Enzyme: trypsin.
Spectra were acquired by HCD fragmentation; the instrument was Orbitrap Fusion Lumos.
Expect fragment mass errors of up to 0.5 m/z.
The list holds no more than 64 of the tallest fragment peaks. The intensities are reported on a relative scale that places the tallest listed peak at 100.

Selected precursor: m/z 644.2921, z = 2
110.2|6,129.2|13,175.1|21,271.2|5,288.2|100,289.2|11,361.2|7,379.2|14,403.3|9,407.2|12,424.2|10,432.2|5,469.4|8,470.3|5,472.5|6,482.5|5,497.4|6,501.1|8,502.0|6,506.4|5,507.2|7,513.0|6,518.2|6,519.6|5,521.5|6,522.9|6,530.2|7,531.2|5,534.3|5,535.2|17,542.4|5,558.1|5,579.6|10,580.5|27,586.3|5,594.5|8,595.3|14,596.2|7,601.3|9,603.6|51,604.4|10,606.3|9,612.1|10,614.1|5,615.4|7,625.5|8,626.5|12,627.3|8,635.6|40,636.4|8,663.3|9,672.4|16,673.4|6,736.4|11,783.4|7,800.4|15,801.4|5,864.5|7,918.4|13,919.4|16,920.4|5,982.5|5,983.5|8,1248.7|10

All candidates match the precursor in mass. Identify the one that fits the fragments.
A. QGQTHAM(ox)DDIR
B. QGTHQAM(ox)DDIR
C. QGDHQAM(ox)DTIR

Candidate B, QGTHQAM(ox)DDIR.

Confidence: 99%
Peaks accounted for: y2 288.2, parent-H2O^2 635.6, y10^2 580.5, y1 175.1, b5-NH3 535.2, a6 595.3, b4-NH3 407.2, y6 736.4, b4 424.2, b6-NH3 606.3, y3 403.3, y7 864.5, y4 518.2, H immonium 110.2, y2-NH3 271.2, b5-H2O 534.3, b9-H2O 982.5